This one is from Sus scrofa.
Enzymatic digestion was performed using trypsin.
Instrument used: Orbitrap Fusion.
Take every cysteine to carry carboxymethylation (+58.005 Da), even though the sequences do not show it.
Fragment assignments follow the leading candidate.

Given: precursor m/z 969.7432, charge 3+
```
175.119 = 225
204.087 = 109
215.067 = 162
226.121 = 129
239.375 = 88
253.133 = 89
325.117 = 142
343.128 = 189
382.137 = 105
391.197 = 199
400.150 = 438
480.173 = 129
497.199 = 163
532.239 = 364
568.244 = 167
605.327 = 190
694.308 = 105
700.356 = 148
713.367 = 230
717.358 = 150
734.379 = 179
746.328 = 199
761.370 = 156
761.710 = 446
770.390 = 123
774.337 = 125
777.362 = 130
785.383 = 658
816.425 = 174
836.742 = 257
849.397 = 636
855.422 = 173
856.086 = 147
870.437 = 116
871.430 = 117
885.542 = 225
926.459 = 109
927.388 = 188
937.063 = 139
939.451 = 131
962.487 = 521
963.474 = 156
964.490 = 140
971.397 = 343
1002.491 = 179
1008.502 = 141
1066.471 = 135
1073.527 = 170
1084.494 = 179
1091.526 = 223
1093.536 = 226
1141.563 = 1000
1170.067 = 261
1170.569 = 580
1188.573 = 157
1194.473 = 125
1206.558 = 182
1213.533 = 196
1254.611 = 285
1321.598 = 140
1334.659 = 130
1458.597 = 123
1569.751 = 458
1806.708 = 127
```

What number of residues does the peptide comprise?
It has 25 residues.

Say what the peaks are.
y1 +R at 175.119; y3 +SE at 391.197; y5 +TL at 605.327; y6 +E at 734.379; y7 +D at 849.397; y8 +L at 962.487; y9 +E at 1091.526; y10 +D at 1206.558; y11 +D at 1321.598; b9 at 971.397; b10 +L at 1084.494; b11 +E at 1213.533; y6-NH3 at 717.358; y9-H2O at 1073.527; y13-H2O++ at 774.337; y15-NH3 at 1806.708; b10-H2O at 1066.471

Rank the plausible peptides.
GDAEKPEDELEEEDDDELDETLSER, 0.99

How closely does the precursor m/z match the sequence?
The deviation from the calculated m/z of 969.7389 is +4.4 ppm.